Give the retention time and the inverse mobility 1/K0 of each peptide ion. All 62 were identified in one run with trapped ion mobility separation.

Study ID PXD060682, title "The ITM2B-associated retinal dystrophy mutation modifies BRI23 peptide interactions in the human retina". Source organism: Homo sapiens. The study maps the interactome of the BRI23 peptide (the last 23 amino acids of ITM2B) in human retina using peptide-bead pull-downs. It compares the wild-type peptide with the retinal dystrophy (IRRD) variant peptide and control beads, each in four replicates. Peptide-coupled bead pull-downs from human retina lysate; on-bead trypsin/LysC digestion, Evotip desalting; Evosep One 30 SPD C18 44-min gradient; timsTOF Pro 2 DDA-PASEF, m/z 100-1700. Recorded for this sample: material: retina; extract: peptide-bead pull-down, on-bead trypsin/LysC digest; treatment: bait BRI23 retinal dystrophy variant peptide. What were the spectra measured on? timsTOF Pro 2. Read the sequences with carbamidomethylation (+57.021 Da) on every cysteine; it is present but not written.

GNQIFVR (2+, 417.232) RT 15.1 min; 1/K0 = 0.769
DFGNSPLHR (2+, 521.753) RT 13.1 min; 1/K0 = 0.843
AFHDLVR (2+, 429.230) RT 13.3 min; 1/K0 = 0.788
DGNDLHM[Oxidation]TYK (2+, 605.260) RT 13.0 min; 1/K0 = 0.889
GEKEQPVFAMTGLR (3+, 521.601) RT 28.0 min; 1/K0 = 0.826
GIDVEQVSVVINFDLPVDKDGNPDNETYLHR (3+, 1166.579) RT 41.1 min; 1/K0 = 1.180
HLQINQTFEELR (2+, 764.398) RT 27.4 min; 1/K0 = 1.052
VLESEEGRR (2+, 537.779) RT 5.7 min; 1/K0 = 0.856
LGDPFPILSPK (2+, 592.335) RT 36.3 min; 1/K0 = 0.930
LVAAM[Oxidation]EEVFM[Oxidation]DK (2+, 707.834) RT 36.4 min; 1/K0 = 0.987
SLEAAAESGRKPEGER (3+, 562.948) RT 8.1 min; 1/K0 = 0.834
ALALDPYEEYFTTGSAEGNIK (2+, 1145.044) RT 37.5 min; 1/K0 = 1.235
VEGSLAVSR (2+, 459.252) RT 11.9 min; 1/K0 = 0.804
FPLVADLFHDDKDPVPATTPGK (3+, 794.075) RT 37.5 min; 1/K0 = 0.978
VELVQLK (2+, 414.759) RT 22.0 min; 1/K0 = 0.778
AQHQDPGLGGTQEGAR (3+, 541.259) RT 7.7 min; 1/K0 = 0.781
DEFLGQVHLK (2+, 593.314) RT 26.0 min; 1/K0 = 0.944
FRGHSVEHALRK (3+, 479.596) RT 5.8 min; 1/K0 = 0.784
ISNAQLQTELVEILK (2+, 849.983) RT 42.3 min; 1/K0 = 1.113
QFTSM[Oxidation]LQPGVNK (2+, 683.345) RT 17.0 min; 1/K0 = 0.976
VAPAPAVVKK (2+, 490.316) RT 8.1 min; 1/K0 = 0.852
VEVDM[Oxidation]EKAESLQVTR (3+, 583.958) RT 22.8 min; 1/K0 = 0.839
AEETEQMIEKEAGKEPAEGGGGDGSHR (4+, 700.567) RT 14.9 min; 1/K0 = 0.937
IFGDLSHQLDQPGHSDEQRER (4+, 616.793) RT 19.8 min; 1/K0 = 0.887
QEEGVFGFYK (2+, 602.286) RT 30.4 min; 1/K0 = 0.907
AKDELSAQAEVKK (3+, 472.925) RT 7.7 min; 1/K0 = 0.773
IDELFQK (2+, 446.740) RT 19.5 min; 1/K0 = 0.784
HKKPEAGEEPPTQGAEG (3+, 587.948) RT 6.0 min; 1/K0 = 0.788
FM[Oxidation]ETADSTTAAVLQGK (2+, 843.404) RT 26.6 min; 1/K0 = 1.084
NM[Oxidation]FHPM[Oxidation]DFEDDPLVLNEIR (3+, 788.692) RT 40.7 min; 1/K0 = 0.908
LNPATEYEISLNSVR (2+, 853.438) RT 32.6 min; 1/K0 = 1.082
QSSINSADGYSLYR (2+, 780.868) RT 21.2 min; 1/K0 = 1.037
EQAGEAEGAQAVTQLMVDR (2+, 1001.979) RT 33.0 min; 1/K0 = 1.179
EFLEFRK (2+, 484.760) RT 20.5 min; 1/K0 = 0.839
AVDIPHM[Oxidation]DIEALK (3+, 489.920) RT 32.9 min; 1/K0 = 0.840
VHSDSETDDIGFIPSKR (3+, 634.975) RT 18.8 min; 1/K0 = 0.931
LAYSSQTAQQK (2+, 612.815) RT 8.5 min; 1/K0 = 0.924
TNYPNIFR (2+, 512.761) RT 26.1 min; 1/K0 = 0.839
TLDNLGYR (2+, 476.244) RT 16.4 min; 1/K0 = 0.820
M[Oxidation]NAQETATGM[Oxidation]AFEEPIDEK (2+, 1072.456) RT 28.5 min; 1/K0 = 1.197
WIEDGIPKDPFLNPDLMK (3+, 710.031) RT 39.3 min; 1/K0 = 0.944
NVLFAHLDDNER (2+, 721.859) RT 24.9 min; 1/K0 = 1.017
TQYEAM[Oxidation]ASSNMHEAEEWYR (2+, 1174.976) RT 28.9 min; 1/K0 = 1.236
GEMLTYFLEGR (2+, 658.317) RT 39.2 min; 1/K0 = 0.958
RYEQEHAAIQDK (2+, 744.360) RT 6.3 min; 1/K0 = 0.990
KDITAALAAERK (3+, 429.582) RT 13.6 min; 1/K0 = 0.775
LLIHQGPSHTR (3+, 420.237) RT 8.2 min; 1/K0 = 0.752
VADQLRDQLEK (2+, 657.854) RT 15.1 min; 1/K0 = 0.975
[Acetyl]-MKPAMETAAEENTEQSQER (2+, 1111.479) RT 19.3 min; 1/K0 = 1.208
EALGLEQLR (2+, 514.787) RT 25.1 min; 1/K0 = 0.866
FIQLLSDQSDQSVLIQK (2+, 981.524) RT 35.6 min; 1/K0 = 1.205
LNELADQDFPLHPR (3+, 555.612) RT 28.5 min; 1/K0 = 0.840
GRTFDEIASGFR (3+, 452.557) RT 26.3 min; 1/K0 = 0.761
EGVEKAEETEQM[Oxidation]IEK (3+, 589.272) RT 16.0 min; 1/K0 = 0.847
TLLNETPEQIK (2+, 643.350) RT 21.7 min; 1/K0 = 0.947
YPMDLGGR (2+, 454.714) RT 18.2 min; 1/K0 = 0.801
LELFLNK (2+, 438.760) RT 30.4 min; 1/K0 = 0.786
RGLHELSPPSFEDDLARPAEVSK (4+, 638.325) RT 26.8 min; 1/K0 = 0.957
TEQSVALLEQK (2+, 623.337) RT 19.8 min; 1/K0 = 0.933
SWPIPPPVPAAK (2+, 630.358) RT 32.6 min; 1/K0 = 0.919
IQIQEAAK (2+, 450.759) RT 11.0 min; 1/K0 = 0.825
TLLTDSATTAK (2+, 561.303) RT 14.0 min; 1/K0 = 0.903